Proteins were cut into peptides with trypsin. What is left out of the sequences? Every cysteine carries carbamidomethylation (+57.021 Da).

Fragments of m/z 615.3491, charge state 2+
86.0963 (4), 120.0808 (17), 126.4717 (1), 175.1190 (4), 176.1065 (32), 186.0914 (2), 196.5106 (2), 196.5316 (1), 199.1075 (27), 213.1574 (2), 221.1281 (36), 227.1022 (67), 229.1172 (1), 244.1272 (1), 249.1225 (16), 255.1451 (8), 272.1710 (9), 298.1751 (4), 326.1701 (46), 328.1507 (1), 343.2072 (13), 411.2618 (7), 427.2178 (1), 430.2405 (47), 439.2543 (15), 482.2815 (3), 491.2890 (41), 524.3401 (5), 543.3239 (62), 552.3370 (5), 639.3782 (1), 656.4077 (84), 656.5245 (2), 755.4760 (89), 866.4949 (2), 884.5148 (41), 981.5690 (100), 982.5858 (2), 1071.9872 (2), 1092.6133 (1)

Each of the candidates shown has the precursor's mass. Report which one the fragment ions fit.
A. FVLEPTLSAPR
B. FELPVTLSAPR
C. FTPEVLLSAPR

C
The number of matched b and y ions is 5 for A, 5 for B and 11 for C.

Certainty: 99%
Assigned peaks: 86.10: imm L/I, 120.08: imm F, 175.12: y1, 199.11: int(TP), 213.16: int(VL), 221.13: a2, 227.10: int(PE), 229.12: int(EV), 249.12: b2, 255.15: y2-NH3, 272.17: y2, 326.17: int(PEV), 328.15: int(TPE), 343.21: y3, 427.22: int(TPEV), 430.24: y4, 439.25: int(PEVL), 482.28: y9-H2O++, 491.29: y9++, 543.32: y5, 552.34: int(PEVLL), 639.38: y6-NH3, 656.41: y6, 755.48: y7, 884.51: y8, 981.57: y9